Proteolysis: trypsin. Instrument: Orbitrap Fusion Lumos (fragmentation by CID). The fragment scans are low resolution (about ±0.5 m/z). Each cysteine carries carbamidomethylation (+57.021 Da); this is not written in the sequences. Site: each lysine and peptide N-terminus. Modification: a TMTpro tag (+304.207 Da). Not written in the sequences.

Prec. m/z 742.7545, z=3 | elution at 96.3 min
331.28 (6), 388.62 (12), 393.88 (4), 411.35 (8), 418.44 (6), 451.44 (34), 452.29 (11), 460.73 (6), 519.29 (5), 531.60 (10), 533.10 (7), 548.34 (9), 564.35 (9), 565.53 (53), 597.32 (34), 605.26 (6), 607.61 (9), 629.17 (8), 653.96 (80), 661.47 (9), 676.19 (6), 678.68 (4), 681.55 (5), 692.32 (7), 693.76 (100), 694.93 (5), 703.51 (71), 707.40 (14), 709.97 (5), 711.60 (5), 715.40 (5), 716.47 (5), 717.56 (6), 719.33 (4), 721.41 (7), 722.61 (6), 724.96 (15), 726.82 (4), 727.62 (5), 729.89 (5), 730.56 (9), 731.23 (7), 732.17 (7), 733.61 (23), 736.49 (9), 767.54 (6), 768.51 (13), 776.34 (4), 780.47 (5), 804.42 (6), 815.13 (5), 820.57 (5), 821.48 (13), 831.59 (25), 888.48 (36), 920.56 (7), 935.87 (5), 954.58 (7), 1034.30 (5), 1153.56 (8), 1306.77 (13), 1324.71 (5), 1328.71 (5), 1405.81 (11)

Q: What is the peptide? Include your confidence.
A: TISSLEEEIVQQNK [99%]

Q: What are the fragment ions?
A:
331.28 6 unknown
388.62 12 unknown
393.88 4 unknown
411.35 8 y4^2+
418.44 6 unknown
451.44 34 y1
452.29 11 y1 13C
460.73 6 unknown
519.29 5 b2
531.60 10 unknown
533.10 7 b7^2+
548.34 9 y2-17
564.35 9 unknown
565.53 53 y2
597.32 34 b8^2+
605.26 6 unknown
607.61 9 unknown
629.17 8 unknown
653.96 80 b9^2+
661.47 9 unknown
676.19 6 unknown
678.68 4 unknown
681.55 5 unknown
692.32 7 unknown
693.76 100 y3 or b4
694.93 5 unknown
703.51 71 b10^2+
707.40 14 unknown
709.97 5 unknown
711.60 5 unknown
715.40 5 unknown
716.47 5 unknown
717.56 6 unknown
719.33 4 unknown
721.41 7 unknown
722.61 6 unknown
724.96 15 unknown
726.82 4 unknown
727.62 5 unknown
729.89 5 unknown
730.56 9 unknown
731.23 7 unknown
732.17 7 unknown
733.61 23 unknown
736.49 9 unknown
767.54 6 unknown
768.51 13 unknown
776.34 4 unknown
780.47 5 unknown
804.42 6 unknown
815.13 5 unknown
820.57 5 unknown
821.48 13 y4
831.59 25 b12^2+
888.48 36 b13^2+
920.56 7 y5
935.87 5 unknown
954.58 7 unknown
1034.30 5 unknown
1153.56 8 unknown
1306.77 13 b9
1324.71 5 unknown
1328.71 5 unknown
1405.81 11 b10

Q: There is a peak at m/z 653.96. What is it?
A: The signal at m/z 653.96 is annotated b9^2+: the first 9 residues (TISSLEEEI), charge 2+.